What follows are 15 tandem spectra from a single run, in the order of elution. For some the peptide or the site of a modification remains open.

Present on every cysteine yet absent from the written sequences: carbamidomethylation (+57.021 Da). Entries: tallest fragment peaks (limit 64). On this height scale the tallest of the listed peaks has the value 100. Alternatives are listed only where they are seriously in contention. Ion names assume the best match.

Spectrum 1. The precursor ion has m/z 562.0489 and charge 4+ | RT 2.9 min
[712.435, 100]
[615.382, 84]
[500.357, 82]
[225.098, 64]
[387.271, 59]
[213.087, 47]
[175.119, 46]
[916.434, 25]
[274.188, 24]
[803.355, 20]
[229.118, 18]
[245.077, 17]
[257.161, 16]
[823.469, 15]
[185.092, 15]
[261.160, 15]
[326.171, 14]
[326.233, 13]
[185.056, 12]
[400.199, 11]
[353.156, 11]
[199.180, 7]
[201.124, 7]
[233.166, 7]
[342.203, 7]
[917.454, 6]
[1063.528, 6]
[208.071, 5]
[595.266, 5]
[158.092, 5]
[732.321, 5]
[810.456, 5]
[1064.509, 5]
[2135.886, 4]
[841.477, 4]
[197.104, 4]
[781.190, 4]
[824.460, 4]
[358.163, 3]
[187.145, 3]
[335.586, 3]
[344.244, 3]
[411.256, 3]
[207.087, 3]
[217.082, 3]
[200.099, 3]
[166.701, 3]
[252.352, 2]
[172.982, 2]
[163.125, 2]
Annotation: 175.119 = y1 | 274.188 = y2 | 387.271 = y3 | 500.357 = y4 | 615.382 = y5 | 712.435 = y6 | 841.477 = y7 | 225.098 = b2 | 353.156 = b3 | 595.266 = b6 | 732.321 = b7 | 803.355 = b8 | 916.434 = b9 | 158.092 = y1-NH3 | 257.161 = y2-NH3 | 823.469 = y7-H2O | 824.460 = y7-NH3 | 207.087 = b2-H2O | 197.104 = a2 | 185.092 = int(PD-CO) | 201.124 = int(LD-CO) | 213.087 = int(PD) | 217.082 = int(DE-CO) | 229.118 = int(LD) | 233.166 = int(IF-CO) | 245.077 = int(DE) | 261.160 = int(IF) | 326.171 = int(PDI) | 342.203 = int(LLD) | 358.163 = int(LDE)
Best match: SHQGANHAIFLLDEPDIIVR (0.99)
Mods: none | Chemical formula: C100H157N29O30 | Mass error: +0.6 ppm | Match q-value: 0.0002 | Precursor neutral mass: 2244.166 Da

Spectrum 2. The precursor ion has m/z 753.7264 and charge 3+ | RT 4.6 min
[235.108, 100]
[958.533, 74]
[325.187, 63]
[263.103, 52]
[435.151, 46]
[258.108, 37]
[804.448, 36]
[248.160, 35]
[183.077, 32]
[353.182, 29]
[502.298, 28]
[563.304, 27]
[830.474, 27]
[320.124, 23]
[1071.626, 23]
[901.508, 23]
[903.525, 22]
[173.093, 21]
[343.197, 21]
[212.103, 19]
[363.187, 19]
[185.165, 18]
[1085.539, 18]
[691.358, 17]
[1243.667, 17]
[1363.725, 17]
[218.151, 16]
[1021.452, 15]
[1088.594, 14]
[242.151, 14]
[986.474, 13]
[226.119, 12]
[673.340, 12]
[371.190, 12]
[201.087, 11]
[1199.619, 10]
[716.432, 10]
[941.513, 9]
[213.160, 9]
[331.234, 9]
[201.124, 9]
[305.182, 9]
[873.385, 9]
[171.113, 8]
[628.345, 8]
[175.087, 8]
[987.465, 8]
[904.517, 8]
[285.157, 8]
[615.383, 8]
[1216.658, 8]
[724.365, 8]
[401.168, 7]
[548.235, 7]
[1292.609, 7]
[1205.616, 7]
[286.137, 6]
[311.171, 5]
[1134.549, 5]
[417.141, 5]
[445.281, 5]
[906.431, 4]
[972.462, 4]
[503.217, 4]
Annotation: 248.160 = y2 | 363.187 = y3 | 563.304 = y5 | 691.358 = y6 | 804.448 = y7 | 903.525 = y8 | 1088.594 = y10 | 1216.658 = y11 | 1363.725 = y12 | 201.087 = b2 | 258.108 = b3 | 371.190 = b4 | 1199.619 = y11-NH3 | 183.077 = b2-H2O | 353.182 = b4-H2O | 173.093 = a2 | 343.197 = a4 | 242.151 = int(AGI) | 285.157 = int(NAV) | 904.517 = y8 iso1
Best match: EAGILTSSHFQNAVIQSIDTK (0.99)
Mods: none | Chemical formula: C98H159N27O34 | Mass error: +1.4 ppm | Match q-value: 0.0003 | Precursor neutral mass: 2258.157 Da

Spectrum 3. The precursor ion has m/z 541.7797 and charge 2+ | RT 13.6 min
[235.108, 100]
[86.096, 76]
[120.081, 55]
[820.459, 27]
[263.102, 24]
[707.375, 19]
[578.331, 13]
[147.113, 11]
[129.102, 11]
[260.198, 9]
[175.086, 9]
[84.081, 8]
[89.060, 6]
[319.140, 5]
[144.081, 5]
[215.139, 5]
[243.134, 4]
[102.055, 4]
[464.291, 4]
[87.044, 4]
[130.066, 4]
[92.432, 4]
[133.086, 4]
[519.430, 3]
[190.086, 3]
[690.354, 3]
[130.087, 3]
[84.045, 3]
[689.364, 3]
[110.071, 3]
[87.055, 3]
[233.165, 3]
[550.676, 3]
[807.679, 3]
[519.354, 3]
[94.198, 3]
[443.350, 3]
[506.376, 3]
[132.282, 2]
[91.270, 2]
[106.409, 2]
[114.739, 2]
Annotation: 147.113 = y1 | 260.198 = y2 | 464.291 = y4 | 578.331 = y5 | 707.375 = y6 | 820.459 = y7 | 263.102 = b2 | 129.102 = y1-H2O | 130.087 = y1-NH3 | 689.364 = y6-H2O | 690.354 = y6-NH3 | 235.108 = a2 | 215.139 = int(LE-CO) | 243.134 = int(LE) | 319.140 = int(NGF) | 84.045 = immonium E-H2O | 84.081 = immonium K-NH3 | 86.096 = immonium L/I | 87.055 = immonium N | 102.055 = immonium E | 120.081 = immonium F
Best match: DFLENGFLK (0.99)
Mods: none | Chemical formula: C51H75N11O15 | Mass error: +0.4 ppm | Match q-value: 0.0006 | Precursor neutral mass: 1081.545 Da

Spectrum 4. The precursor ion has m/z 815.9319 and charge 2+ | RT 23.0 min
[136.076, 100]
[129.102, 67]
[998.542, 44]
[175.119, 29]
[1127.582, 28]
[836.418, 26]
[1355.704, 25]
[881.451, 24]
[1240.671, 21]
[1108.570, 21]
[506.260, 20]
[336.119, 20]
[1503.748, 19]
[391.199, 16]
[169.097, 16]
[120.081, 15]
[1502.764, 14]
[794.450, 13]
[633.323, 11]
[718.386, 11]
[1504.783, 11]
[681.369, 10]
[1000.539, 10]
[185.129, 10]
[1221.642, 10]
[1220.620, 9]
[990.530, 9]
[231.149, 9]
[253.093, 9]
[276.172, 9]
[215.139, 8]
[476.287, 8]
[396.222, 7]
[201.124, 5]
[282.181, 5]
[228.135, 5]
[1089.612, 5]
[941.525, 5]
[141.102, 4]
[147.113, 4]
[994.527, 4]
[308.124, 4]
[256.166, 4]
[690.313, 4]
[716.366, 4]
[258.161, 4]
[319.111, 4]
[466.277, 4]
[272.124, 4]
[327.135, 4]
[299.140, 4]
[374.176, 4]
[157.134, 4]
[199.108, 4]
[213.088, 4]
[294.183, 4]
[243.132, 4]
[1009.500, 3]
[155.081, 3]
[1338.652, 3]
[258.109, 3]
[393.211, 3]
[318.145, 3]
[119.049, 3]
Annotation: 175.119 = y1 | 466.277 = y3 | 681.369 = y5 | 794.450 = y6 | 941.525 = y7 | 998.542 = y8 | 1127.582 = y9 | 1240.671 = y10 | 1355.704 = y11 | 1502.764 = y12 | 276.172 = b2 | 391.199 = b3 | 633.323 = b5 | 1338.652 = y11-NH3 | 258.161 = b2-H2O | 374.176 = b3-NH3 | 215.139 = int(LE-CO) | 228.135 = int(LN) | 243.132 = int(LE) | 393.211 = int(TYK) | 120.081 = immonium F | 136.076 = immonium Y | 1503.748 = y12 iso1
Best match: KFDLEGFLNTYKR (0.99)
Mods: none | Chemical formula: C76H115N19O21 | Mass error: -1.4 ppm | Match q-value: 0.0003 | Precursor neutral mass: 1629.849 Da

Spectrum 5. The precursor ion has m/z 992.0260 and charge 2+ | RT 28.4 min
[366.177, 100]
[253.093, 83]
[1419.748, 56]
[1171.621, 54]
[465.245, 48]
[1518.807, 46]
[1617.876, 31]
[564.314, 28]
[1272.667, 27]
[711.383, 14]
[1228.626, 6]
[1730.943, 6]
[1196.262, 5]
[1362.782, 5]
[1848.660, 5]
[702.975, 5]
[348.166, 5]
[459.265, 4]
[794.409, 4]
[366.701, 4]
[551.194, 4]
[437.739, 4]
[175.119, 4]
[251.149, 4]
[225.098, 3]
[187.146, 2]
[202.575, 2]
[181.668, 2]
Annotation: 175.119 = y1 | 1171.621 = y10 | 1272.667 = y11 | 1419.748 = y12 | 1518.807 = y13 | 1617.876 = y14 | 253.093 = b2 | 366.177 = b3 | 465.245 = b4 | 564.314 = b5 | 711.383 = b6 | 348.166 = b3-H2O | 225.098 = a2 | 251.149 = int(HL)
Best match: DHLVVFTPNFSQNPLVR (0.90)
Mods: none | Chemical formula: C91H139N25O25 | Mass error: +0.0 ppm | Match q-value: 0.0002 | Precursor neutral mass: 1982.037 Da

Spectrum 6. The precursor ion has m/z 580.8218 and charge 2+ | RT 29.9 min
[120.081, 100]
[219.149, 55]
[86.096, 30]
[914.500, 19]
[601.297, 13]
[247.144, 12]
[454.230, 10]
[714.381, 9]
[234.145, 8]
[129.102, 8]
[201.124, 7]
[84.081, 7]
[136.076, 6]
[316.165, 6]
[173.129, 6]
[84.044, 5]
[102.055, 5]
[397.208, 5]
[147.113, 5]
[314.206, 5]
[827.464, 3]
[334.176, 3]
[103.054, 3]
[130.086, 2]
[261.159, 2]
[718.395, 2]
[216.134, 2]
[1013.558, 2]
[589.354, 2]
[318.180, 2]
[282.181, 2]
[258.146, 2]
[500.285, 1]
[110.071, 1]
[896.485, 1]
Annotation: 147.113 = y1 | 234.145 = y2 | 397.208 = y3 | 454.230 = y4 | 601.297 = y5 | 714.381 = y6 | 827.464 = y7 | 914.500 = y8 | 1013.558 = y9 | 247.144 = b2 | 334.176 = b3 | 129.102 = y1-H2O | 130.086 = y1-NH3 | 216.134 = y2-H2O | 896.485 = y8-H2O | 316.165 = b3-H2O | 219.149 = a2 | 173.129 = int(SL-CO) | 201.124 = int(SL) | 261.159 = int(LF) | 314.206 = int(SLL) | 318.180 = int(LFG) | 84.081 = immonium K-NH3 | 86.096 = immonium L/I | 120.081 = immonium F | 136.076 = immonium Y
Best match: FVSLLFGYSK (0.99)
Mods: none | Chemical formula: C58H85N11O14 | Mass error: +1.1 ppm | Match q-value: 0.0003 | Precursor neutral mass: 1159.629 Da

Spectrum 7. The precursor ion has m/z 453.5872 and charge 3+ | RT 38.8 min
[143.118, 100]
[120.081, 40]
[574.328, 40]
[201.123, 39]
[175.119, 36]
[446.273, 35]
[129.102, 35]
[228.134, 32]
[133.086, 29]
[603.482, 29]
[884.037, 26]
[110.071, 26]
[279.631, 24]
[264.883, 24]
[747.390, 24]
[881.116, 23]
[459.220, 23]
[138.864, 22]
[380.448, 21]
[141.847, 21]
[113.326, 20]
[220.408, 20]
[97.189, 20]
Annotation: 175.119 = y1 | 446.273 = y4 | 574.328 = y5 | 228.134 = b2 | 459.220 = int(VDMI)
Best match: INVDMIVQTIGR (0.90)
Mods: none | Chemical formula: C58H103N17O18S | Mass error: +0.7 ppm | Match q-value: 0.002 | Precursor neutral mass: 1357.740 Da

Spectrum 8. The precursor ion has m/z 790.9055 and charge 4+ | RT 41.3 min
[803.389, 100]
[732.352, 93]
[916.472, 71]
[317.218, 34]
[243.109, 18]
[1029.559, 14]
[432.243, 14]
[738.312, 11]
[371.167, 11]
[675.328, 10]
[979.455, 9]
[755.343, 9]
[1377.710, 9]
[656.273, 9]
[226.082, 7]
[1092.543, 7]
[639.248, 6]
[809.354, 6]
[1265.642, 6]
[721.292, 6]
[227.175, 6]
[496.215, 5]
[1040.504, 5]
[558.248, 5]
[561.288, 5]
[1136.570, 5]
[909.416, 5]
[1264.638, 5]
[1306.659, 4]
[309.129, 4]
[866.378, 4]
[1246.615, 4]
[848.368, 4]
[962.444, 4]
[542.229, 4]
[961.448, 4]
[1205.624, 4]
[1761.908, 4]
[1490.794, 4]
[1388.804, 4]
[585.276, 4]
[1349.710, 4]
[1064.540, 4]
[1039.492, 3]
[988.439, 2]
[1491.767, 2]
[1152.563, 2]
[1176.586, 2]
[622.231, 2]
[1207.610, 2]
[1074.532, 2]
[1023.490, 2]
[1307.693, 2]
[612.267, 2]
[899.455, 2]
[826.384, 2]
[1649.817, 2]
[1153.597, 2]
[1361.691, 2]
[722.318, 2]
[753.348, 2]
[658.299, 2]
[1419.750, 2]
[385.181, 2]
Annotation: 317.218 = y3 | 432.243 = y4 | 561.288 = y5 | 675.328 = y6 | 732.352 = y7 | 803.389 = y8 | 916.472 = y9 | 1029.559 = y10 | 243.109 = b2 | 371.167 = b3 | 542.229 = b5 | 656.273 = b6 | 755.343 = b7 | 826.384 = b8 | 1040.504 = b10 | 1153.597 = b11 | 658.299 = y6-NH3 | 899.455 = y9-NH3 | 226.082 = b2-NH3 | 639.248 = b6-NH3 | 738.312 = b7-NH3 | 809.354 = b8-NH3 | 909.416 = b9-H2O | 1023.490 = b10-NH3 | 1136.570 = b11-NH3 | 1205.624 = b24-H2O 2+ | 227.175 = int(LI) | 385.181 = int(GNNV)
Best match: NQQGNNVATLINAHLNNGSGLIIAGNEDGIK selected as M+1 (0.90)
Mods: none | Chemical formula: C132H219N43O47 | Precursor neutral mass: 3159.593 Da (M+1 peak)

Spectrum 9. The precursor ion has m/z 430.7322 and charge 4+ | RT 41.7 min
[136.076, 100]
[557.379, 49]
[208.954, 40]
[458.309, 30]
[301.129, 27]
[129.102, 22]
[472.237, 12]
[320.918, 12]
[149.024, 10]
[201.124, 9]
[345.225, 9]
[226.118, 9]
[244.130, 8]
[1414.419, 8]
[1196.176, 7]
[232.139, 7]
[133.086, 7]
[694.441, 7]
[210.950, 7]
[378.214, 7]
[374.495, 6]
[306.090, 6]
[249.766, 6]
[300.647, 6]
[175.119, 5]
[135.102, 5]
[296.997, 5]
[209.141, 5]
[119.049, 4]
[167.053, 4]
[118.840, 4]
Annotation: 175.119 = y1 | 232.139 = y2 | 345.225 = y3 | 458.309 = y4 | 557.379 = y5 | 694.441 = y6 | 244.130 = b2 | 472.237 = b4 | 226.118 = b2-H2O | 301.129 = int(YH) | 136.076 = immonium Y
Best match: DKIDYDIYHVLIGR (0.99)
Mods: none | Chemical formula: C79H122N20O23 | Mass error: +0.3 ppm | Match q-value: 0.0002 | Precursor neutral mass: 1718.900 Da

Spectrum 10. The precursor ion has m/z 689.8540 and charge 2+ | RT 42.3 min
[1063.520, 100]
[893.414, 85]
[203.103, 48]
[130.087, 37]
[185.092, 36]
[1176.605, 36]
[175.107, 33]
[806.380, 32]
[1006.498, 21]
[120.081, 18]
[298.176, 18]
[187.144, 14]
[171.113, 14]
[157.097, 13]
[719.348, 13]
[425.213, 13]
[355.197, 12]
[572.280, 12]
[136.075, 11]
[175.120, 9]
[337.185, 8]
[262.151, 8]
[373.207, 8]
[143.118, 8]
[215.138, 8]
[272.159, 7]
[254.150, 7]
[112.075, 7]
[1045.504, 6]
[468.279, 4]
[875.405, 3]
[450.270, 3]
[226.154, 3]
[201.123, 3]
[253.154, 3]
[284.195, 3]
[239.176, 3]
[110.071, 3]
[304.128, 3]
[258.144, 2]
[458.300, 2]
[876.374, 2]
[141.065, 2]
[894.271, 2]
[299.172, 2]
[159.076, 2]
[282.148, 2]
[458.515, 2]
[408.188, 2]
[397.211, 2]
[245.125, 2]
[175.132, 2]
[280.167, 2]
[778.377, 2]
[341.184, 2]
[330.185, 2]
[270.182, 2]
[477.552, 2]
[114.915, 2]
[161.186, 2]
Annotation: 175.120 = y1 | 262.151 = y2 | 425.213 = y3 | 572.280 = y4 | 719.348 = y5 | 806.380 = y6 | 893.414 = y7 | 1006.498 = y8 | 1063.520 = y9 | 1176.605 = y10 | 203.103 = b2 | 373.207 = b4 | 245.125 = y2-NH3 | 408.188 = y3-NH3 | 875.405 = y7-H2O | 1045.504 = y9-H2O | 185.092 = b2-H2O | 298.176 = b3-H2O | 355.197 = b4-H2O | 468.279 = b5-H2O | 175.107 = a2 | 143.118 = int(IG-CO) | 171.113 = int(IG) | 187.144 = int(TI-CO) | 201.123 = int(LS) | 215.138 = int(TI) | 254.150 = int(TIG-H2O) | 258.144 = int(GLS) | 272.159 = int(TIG) | 284.195 = int(IGL) | 120.081 = immonium F | 136.075 = immonium Y
Best match: TTIGLSSFFYSR (0.99)
Mods: none | Chemical formula: C64H95N15O19 | Mass error: +0.4 ppm | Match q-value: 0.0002 | Precursor neutral mass: 1377.693 Da

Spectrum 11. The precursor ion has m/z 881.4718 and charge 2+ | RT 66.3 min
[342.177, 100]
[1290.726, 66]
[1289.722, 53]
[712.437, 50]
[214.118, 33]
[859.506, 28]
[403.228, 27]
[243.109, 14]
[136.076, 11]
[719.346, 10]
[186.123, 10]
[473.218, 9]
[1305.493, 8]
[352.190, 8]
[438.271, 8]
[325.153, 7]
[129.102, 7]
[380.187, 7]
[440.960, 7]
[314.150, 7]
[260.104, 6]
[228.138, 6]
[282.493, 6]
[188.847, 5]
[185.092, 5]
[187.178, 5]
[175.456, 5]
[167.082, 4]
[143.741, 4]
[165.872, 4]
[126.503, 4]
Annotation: 403.228 = y4 | 712.437 = y7 | 859.506 = y8 | 1289.722 = y12 | 214.118 = b2 | 342.177 = b3 | 473.218 = b4 | 129.102 = y1-H2O | 325.153 = b3-NH3 | 186.123 = a2 | 167.082 = int(PS-H2O) | 185.092 = int(PS) | 228.138 = int(VQ) | 243.109 = int(NQ) | 260.104 = int(QM) | 438.271 = int(PLVQ) | 1290.726 = y12 iso1
Best match: VNQMPSFVFPLVQGAK (0.90)
Mods: none | Chemical formula: C82H128N20O21S | Mass error: +0.4 ppm | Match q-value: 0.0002 | Precursor neutral mass: 1760.929 Da

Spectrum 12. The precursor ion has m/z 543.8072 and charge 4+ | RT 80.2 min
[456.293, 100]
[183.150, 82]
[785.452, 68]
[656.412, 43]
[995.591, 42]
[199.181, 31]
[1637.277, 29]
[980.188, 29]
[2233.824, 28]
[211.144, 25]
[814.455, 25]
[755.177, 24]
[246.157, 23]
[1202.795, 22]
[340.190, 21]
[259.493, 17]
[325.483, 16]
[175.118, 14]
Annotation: 175.118 = y1 | 246.157 = y2 | 456.293 = y4 | 656.412 = y6 | 995.591 = y9 | 785.452 = b7 | 199.181 = a2 | 183.150 = int(PI-CO) | 211.144 = int(PI) | 340.190 = int(PIE)
Best match: LINPTFVTQYPIEISPLAR (0.90)
Mods: none | Chemical formula: C102H162N24O28 | Mass error: +0.3 ppm | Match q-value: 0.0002 | Precursor neutral mass: 2171.200 Da

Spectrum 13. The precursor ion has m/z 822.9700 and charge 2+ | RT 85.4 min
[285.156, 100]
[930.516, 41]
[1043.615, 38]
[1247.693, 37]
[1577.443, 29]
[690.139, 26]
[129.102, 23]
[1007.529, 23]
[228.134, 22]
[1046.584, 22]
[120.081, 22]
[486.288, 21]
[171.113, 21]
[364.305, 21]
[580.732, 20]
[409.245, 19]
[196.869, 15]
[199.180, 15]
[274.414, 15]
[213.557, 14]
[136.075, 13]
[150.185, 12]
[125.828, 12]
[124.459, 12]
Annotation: 930.516 = y9 | 1043.615 = y10 | 1247.693 = y12 | 171.113 = b2 | 285.156 = b3 | 129.102 = y1-H2O | 228.134 = int(NL) | 120.081 = immonium F
Best match: IGNLGFLSAVELNGLK (0.90)
Mods: none | Chemical formula: C75H125N19O22 | Mass error: +0.5 ppm | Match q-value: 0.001 | Precursor neutral mass: 1643.925 Da

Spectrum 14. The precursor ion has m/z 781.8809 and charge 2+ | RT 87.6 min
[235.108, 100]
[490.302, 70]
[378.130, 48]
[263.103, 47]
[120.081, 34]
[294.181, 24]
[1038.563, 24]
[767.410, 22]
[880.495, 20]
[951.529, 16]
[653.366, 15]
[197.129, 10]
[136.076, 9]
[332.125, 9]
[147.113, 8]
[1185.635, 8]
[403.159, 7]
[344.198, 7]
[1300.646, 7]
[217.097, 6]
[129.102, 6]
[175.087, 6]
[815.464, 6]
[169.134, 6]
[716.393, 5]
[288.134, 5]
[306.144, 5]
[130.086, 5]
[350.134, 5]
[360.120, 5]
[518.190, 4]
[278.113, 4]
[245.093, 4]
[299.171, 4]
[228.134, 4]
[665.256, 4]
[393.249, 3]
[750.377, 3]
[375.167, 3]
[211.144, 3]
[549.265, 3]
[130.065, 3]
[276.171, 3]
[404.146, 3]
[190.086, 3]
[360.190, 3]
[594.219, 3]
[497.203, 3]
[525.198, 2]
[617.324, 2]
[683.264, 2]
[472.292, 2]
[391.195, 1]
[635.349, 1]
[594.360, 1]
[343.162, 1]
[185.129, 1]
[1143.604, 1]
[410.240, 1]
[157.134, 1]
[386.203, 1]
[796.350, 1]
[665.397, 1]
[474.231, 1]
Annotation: 147.113 = y1 | 294.181 = y2 | 393.249 = y3 | 490.302 = y4 | 653.366 = y5 | 767.410 = y6 | 880.495 = y7 | 951.529 = y8 | 1038.563 = y9 | 1185.635 = y10 | 1300.646 = y11 | 263.103 = b2 | 378.130 = b3 | 525.198 = b4 | 683.264 = b6 | 796.350 = b7 | 129.102 = y1-H2O | 130.086 = y1-NH3 | 276.171 = y2-H2O | 472.292 = y4-H2O | 750.377 = y6-NH3 | 245.093 = b2-H2O | 360.120 = b3-H2O | 594.219 = b5-H2O | 665.256 = b6-H2O | 235.108 = a2 | 350.134 = a3 | 497.203 = a4 | 157.134 = int(AI-CO) | 169.134 = int(PV-CO) | 185.129 = int(AI) | 197.129 = int(PV) | 228.134 = int(IN) | 278.113 = int(NY) | 288.134 = int(FSA-H2O) | 299.171 = int(AIN) | 306.144 = int(FSA) | 344.198 = int(PVF) | 360.190 = int(YPV) | 375.167 = int(NYP) | 386.203 = int(SAIN) | 391.195 = int(INY) | 474.231 = int(NYPV) | 120.081 = immonium F | 136.076 = immonium Y
Best match: DFDFSAINYPVFK (0.99)
Mods: none | Chemical formula: C76H103N15O21 | Mass error: +1.2 ppm | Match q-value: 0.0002 | Precursor neutral mass: 1561.747 Da

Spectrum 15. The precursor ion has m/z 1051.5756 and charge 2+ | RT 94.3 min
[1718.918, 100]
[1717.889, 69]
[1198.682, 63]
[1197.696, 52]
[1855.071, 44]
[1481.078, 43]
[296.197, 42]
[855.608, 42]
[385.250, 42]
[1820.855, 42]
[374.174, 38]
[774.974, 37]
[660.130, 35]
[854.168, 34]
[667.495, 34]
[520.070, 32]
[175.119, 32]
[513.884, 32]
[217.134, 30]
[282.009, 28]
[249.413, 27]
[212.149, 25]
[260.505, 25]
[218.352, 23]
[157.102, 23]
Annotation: 175.119 = y1 | 1197.696 = y11 | 385.250 = b4 | 1717.889 = b16 | 296.197 = b3-H2O | 374.174 = int(PFE) | 1198.682 = y11 iso1 | 1718.918 = b16 iso1
Best match: ISLAPFEFGYAVTLAHPIR (0.60)
Precursor neutral mass: 2101.137 Da

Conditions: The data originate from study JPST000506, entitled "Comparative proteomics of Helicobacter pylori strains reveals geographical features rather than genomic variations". Sample conditions: organism: Helicobacter pylori. Protein digestion was performed with trypsin.